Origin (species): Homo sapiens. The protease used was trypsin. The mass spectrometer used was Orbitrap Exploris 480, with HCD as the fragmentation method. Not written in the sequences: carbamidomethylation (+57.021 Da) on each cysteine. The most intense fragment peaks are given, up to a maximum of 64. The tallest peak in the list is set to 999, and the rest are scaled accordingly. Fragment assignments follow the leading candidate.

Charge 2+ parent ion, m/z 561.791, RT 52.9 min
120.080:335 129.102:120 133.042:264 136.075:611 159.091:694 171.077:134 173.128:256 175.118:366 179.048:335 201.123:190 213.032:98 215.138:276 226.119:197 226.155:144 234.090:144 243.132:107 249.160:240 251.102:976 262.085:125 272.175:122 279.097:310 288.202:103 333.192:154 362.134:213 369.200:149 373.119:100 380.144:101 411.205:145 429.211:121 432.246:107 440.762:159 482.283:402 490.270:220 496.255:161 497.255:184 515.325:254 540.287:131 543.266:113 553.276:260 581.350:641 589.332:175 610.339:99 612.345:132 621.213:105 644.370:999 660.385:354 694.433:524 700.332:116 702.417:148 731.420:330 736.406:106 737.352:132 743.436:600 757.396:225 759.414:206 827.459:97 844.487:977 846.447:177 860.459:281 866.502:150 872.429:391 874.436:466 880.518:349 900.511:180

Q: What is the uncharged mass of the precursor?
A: The expression (m/z − 1.00728) × 2 evaluates to 1121.567 Da.

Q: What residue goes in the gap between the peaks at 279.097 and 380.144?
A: The spacing comes out at 101.047. That corresponds to threonine (T), residue mass 101.048.

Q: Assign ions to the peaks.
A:
- 175.118: y1
- 288.202: y2
- 515.325: y4
- 644.370: y5
- 743.436: y6
- 844.487: y7
- 279.097: b2
- 380.144: b3
- 827.459: y7-17
- 362.134: b3-18
- 251.102: a2
- 553.276: p-17^2
- 136.075: immonium Y

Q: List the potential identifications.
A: DYTVENLIR
Confidence: 99%

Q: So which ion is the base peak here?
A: Ion: y5. m/z: 644.370. Corresponds to the last 5 residues (ENLIR), charge 1+.